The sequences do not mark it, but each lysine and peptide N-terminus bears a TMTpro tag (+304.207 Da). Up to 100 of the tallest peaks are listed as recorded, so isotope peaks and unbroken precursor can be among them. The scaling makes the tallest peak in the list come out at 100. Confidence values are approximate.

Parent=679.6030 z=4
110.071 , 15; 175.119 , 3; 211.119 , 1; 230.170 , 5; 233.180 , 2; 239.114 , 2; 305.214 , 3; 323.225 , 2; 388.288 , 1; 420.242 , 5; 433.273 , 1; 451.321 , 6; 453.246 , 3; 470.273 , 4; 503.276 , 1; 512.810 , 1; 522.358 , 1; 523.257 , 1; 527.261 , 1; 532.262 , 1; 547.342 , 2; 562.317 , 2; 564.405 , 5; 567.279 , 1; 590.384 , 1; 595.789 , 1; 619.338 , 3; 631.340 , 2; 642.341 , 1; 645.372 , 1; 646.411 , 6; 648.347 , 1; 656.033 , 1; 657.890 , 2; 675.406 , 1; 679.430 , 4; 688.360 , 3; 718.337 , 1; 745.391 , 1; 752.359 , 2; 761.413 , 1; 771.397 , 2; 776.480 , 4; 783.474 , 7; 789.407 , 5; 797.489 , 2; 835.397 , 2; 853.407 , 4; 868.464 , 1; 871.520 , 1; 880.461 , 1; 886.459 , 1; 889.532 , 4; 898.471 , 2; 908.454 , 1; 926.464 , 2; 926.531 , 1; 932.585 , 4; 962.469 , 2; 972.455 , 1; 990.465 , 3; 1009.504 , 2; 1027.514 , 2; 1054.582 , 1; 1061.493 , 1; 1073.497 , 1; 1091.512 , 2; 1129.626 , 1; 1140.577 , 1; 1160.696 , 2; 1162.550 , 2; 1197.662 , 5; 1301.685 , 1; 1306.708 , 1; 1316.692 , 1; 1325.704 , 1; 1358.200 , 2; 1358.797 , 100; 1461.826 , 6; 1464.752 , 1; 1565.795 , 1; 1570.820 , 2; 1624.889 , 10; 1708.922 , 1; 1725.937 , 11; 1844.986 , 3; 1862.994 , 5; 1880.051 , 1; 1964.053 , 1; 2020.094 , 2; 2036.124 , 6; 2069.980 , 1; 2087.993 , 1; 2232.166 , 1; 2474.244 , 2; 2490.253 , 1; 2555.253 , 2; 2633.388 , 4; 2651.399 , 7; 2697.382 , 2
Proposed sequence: DM(ox)QGTHTYTAELDRPDIK
Confidence in the match: confident
PTMs: oxidation on M2
Elemental formula: C104[13C]14H189N27[15N]4O39S
Intensity explained: 34%
Cleavages seen: 13 of 17
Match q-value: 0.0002
Protein match: Nebulette (Nebl, Q0II04)
Residues: 166-183
Fragment annotation:
m/z 451.321: y1
m/z 564.405: y2
m/z 776.480: y4
m/z 932.585: y5
m/z 1160.696: y7
m/z 645.372: y8++
m/z 1461.826: y10
m/z 1624.889: y11
m/z 1725.937: y12
m/z 1862.994: y13
m/z 1964.053: y14
m/z 420.242: b1
m/z 567.279: b2
m/z 752.359: b4
m/z 853.407: b5
m/z 990.465: b6
m/z 1091.512: b7
m/z 1708.922: y12-NH3
m/z 1844.986: y13-H2O
m/z 2232.166: y17-CH4SO
m/z 503.276: b2-CH4SO
m/z 631.340: b3-CH4SO
m/z 688.360: b4-CH4SO
m/z 789.407: b5-CH4SO
m/z 835.397: b5-H2O
m/z 926.464: b6-CH4SO
m/z 972.455: b6-H2O
m/z 1027.514: b7-CH4SO
m/z 1073.497: b7-H2O
m/z 2087.993: b16-CH4SO
m/z 962.469: a6
m/z 1358.200: precursor++
m/z 110.071: imm. H
m/z 305.214: intact tag

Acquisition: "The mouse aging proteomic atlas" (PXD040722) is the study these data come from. In terms of species, the sample is from Mus musculus. Digested with trypsin. These spectra were measured on Orbitrap Fusion Lumos.